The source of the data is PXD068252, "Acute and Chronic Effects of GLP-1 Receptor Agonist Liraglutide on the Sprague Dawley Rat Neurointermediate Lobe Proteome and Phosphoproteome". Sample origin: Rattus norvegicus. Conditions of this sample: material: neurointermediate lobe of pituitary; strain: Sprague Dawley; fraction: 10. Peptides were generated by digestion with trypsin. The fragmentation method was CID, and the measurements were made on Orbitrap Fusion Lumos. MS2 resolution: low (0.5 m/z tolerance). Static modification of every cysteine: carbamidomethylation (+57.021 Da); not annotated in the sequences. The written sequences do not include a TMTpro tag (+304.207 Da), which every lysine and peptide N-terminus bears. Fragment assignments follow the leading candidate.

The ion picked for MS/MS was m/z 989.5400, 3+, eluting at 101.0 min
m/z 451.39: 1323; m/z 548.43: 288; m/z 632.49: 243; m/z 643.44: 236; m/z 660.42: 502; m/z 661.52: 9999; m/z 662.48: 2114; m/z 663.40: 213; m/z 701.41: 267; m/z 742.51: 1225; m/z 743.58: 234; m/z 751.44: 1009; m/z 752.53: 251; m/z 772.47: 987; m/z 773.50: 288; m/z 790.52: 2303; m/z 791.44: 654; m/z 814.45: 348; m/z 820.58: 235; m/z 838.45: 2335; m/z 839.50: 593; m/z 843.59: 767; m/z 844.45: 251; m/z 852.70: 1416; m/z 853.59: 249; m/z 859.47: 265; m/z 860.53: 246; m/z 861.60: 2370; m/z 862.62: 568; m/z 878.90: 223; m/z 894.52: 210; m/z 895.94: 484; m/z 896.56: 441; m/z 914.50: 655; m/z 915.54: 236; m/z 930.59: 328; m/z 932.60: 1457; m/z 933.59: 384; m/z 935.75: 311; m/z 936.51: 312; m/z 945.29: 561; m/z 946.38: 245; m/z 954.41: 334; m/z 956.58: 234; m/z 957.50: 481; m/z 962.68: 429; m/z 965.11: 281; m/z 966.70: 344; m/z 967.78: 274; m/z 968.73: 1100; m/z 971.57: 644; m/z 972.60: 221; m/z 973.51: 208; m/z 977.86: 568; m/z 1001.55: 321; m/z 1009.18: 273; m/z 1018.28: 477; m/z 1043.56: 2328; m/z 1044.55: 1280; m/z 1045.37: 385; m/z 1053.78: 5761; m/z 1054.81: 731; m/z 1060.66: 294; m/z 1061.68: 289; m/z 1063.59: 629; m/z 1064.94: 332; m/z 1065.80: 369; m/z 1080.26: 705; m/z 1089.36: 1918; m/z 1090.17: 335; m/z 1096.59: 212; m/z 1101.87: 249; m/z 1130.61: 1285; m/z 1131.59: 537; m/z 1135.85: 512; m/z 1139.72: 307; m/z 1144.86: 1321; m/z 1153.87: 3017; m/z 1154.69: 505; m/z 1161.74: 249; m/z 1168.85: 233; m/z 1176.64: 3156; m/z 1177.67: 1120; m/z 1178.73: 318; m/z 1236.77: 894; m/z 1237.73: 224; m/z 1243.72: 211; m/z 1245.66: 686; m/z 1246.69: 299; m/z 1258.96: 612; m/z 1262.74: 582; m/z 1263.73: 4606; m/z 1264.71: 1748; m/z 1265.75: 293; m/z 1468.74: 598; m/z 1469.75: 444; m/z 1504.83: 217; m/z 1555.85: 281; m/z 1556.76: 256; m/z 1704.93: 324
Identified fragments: y_1 451.39; y_3 661.52; y_4 790.52; y_5 861.60; y_6 932.60; y_7 1060.66; y_8 1161.74; y_9 1262.74; y_14(2+) 852.70; b_4 751.44; b_5 838.45; b_7 1063.59; b_8 1176.64; b_9 1263.73; b_12 1504.83; b_14 1704.93; b_18(2+) 1053.78; b_19(2+) 1089.36; b_20(2+) 1153.87; y_3-H2O 643.44; y_4-H2O 772.47; y_7-NH3 1043.56; b_20-H2O(2+) 1144.86; y_3 M+1 662.48; b_4 M+1 752.53; y_4 M+1 791.44; b_5 M+1 839.50; y_5 M+1 862.62; y_6 M+1 933.59; y_7-NH3 M+1 1044.55; b_8 M+1 1177.67; b_9 M+1 1264.71
ID: LDSMSPQLSPGSSLTTQAAEPLK [0.99]
Mods: only the fixed ones | Calculated monoisotopic mass: 2965.5927 Da | Precursor mass error: +1.8 ppm | Cleavages seen: 14 of 22 | Order not fixed by the main ion series: L1-M4, P6-Q7, P10-S12, S13-L14, P21-L22